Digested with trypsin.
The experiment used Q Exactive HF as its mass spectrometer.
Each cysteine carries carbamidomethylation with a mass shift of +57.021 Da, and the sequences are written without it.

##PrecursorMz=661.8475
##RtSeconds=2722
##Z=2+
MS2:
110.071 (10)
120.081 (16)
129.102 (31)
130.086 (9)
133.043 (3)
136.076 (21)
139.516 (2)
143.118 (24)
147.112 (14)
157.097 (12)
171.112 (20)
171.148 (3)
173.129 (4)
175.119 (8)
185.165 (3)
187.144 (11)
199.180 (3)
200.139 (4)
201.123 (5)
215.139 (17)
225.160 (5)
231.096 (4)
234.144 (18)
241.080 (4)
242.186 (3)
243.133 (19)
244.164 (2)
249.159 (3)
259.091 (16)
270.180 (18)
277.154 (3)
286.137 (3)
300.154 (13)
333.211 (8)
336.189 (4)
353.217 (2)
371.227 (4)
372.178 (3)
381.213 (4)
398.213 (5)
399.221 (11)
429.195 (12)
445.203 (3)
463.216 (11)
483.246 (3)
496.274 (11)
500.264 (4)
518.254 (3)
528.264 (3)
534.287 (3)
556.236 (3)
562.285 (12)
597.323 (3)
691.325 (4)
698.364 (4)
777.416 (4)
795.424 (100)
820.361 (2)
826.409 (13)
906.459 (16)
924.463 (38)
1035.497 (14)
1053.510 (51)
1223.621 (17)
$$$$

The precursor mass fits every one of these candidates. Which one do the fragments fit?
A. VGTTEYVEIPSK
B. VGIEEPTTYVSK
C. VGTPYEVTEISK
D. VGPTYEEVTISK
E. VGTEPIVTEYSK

Candidate B. Number of matched b and y ions: 4 for A, 15 for B, 5 for C, 5 for D and 5 for E.

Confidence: 99%
Fragment annotation:
- 147.112: y1
- 234.144: y2
- 333.211: y3
- 496.274: y4
- 597.323: y5
- 698.364: y6
- 795.424: y7
- 398.213: y7++
- 924.463: y8
- 1053.510: y9
- 1223.621: y11
- 157.097: b2
- 270.180: b3
- 399.221: b4
- 528.264: b5
- 130.086: y1-NH3
- 777.416: y7-H2O
- 906.459: y8-H2O
- 1035.497: y9-H2O
- 518.254: y9-H2O++
- 381.213: b4-H2O
- 129.102: a2
- 242.186: a3
- 371.227: a4
- 143.118: internal GI-CO
- 171.112: internal GI
- 215.139: internal IE-CO
- 231.096: internal EE-CO
- 241.080: internal EE-H2O
- 243.133: internal IE
- 259.091: internal EE
- 300.154: internal GIE
- 372.178: internal IEE
- 429.195: internal GIEE
- 463.216: internal PTTY
- 562.285: internal PTTYV
- 136.076: Imm-Y